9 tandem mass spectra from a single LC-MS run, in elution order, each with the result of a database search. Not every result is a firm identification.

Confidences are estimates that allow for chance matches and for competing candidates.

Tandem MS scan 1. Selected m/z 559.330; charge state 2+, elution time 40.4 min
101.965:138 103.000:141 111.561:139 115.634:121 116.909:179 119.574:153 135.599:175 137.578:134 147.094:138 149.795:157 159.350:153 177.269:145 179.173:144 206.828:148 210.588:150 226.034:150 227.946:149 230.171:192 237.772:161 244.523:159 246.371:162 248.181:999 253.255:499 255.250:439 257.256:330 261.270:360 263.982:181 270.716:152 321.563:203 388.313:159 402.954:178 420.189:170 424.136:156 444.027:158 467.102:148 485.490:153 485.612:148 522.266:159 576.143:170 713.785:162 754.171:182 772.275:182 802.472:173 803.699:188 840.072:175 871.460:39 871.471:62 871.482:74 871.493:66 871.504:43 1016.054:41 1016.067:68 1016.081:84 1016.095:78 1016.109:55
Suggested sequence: no reliable match

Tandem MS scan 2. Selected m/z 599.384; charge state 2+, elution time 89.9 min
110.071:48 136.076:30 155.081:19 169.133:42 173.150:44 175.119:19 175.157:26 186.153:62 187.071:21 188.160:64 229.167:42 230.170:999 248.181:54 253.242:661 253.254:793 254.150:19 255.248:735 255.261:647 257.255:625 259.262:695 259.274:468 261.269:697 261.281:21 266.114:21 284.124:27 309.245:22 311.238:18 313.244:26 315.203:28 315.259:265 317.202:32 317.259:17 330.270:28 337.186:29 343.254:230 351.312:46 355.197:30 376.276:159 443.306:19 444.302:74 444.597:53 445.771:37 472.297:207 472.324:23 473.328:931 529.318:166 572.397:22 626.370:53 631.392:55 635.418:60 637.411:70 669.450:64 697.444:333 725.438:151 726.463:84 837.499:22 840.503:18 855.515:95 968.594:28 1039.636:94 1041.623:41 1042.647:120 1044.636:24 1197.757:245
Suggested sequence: (tmt)-IEGPVPK(tmt) (probable, 90%)
Ions assigned:
  230.170 cleaved tag
  254.150 GPV internal
  266.114 EGP-H2O internal
  284.124 EGP internal
  315.259 a1
  343.254 b1
  376.276 y1
  444.302 a2
  472.297 b2
  473.328 y2
  529.318 b3
  572.397 y3
  626.370 b4
  669.450 y4
  697.444 a5
  725.438 b5
  837.499 y6-H2O
  855.515 y6
  1197.757 p

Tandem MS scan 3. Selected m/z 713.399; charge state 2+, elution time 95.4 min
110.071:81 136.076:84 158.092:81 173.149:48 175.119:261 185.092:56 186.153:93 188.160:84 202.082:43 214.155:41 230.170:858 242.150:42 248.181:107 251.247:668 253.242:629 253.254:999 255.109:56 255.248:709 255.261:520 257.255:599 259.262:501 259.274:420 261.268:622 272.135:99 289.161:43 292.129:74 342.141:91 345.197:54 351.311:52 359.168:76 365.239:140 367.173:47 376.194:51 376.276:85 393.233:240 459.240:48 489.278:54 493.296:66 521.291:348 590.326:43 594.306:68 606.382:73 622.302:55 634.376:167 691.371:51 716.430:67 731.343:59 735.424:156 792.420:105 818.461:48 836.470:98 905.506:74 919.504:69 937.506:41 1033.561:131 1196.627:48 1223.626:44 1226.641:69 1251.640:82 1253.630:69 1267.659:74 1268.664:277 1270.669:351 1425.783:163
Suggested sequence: (tmt)-YQLTAEDK(tmt) (possible, 55%) / another sequence or form (possible, 45%)
Ions assigned:
  136.076 imm(Y)
  230.170 cleaved tag
  365.239 a1
  376.276 y1
  393.233 b1
  493.296 a2
  521.291 b2
  606.382 a3
  634.376 b3
  735.424 b4
  792.420 y5
  905.506 y6
  1033.561 y7

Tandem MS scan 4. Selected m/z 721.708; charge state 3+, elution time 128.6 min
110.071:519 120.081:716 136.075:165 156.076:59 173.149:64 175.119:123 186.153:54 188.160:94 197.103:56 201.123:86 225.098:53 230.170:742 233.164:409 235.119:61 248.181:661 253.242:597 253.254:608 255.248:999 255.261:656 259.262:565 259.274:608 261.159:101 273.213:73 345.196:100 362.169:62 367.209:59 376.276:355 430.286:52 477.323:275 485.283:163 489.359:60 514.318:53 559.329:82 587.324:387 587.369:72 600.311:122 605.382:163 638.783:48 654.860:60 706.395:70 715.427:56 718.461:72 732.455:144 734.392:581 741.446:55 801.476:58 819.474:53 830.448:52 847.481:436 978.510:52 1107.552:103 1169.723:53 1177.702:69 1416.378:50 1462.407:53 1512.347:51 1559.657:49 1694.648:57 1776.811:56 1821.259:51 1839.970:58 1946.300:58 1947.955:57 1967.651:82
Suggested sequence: no confident match

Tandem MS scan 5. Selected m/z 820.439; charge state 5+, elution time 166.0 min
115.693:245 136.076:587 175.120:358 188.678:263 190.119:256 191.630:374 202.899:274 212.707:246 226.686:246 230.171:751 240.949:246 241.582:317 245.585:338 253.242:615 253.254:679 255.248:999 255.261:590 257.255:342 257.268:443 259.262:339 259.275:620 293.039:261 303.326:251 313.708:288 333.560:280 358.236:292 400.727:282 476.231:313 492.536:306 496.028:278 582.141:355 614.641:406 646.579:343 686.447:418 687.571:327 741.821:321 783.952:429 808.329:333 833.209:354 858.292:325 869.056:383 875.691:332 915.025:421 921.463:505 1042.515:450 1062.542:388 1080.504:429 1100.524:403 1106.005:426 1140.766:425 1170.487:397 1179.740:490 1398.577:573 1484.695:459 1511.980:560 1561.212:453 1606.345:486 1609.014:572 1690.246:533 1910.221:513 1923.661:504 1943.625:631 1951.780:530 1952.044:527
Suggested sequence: unidentified

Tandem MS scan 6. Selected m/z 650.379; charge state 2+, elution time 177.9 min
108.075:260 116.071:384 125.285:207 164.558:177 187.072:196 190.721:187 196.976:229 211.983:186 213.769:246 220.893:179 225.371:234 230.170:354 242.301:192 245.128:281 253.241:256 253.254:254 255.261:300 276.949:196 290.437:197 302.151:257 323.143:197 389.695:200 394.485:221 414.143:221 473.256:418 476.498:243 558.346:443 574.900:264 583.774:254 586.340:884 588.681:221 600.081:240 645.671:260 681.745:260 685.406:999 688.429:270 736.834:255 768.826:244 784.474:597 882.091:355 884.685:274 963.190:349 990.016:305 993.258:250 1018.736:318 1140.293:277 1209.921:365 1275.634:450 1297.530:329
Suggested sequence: (tmt)-ENLVVPFGVP (likely, 70%) / another sequence or form (unlikely, 30%)
Ions assigned:
  116.071 y1
  230.170 cleaved tag
  302.151 PFG internal
  473.256 b2
  558.346 a3
  586.340 b3
  685.406 b4
  784.474 b5

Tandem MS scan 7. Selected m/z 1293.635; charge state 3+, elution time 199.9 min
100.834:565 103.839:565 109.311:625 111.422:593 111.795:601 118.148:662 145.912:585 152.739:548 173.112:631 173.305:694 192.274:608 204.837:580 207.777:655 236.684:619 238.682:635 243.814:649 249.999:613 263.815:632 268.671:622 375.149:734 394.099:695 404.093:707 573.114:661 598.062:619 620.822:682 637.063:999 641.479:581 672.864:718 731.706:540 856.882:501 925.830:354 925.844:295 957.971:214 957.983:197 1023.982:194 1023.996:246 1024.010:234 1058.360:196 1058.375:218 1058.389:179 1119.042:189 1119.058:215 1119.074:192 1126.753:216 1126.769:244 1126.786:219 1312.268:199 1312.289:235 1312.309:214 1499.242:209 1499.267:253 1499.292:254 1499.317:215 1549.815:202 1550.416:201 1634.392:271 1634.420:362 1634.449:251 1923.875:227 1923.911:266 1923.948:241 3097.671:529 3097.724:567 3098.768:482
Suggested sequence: no confident match

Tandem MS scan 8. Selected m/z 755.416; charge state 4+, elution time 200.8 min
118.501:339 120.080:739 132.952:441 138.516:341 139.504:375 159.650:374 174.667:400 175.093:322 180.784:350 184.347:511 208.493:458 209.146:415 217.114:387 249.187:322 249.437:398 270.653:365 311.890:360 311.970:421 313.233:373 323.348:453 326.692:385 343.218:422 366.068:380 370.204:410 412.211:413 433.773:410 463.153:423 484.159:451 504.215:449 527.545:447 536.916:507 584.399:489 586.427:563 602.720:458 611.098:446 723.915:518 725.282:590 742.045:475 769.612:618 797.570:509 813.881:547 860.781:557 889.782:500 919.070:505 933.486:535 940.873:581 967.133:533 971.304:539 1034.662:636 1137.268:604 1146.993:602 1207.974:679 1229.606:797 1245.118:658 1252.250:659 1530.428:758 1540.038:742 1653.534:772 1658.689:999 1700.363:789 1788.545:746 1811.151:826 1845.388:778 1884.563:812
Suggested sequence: no peptide assigned

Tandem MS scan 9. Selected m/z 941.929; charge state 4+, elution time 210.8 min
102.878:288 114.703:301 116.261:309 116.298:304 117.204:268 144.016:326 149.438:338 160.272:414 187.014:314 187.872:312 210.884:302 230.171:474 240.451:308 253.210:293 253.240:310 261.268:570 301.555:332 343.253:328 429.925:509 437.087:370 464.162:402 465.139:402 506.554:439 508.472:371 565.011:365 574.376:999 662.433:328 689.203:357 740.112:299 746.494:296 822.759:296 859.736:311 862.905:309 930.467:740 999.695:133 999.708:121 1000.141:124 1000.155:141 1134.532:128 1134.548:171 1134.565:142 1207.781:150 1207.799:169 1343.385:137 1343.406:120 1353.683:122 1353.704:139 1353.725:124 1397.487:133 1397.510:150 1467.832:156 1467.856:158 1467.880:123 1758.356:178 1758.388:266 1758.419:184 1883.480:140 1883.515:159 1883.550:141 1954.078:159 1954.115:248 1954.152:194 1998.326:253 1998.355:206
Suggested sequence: no confident match

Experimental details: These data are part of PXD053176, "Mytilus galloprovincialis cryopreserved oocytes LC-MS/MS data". Sample: Mytilus galloprovincialis. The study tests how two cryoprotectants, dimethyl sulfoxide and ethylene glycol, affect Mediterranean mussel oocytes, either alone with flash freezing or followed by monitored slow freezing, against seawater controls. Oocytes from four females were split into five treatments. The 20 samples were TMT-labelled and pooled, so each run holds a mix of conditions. Sample conditions: material: oocytes; multiplexed conditions: seawater control, DMSO 1.5 M, ethylene glycol 1.5 M, each cryoprotectant with flash freezing or monitored slow freezing; fraction: 5. The peptides result from digestion with trypsin. Instrument = LTQ Orbitrap Elite.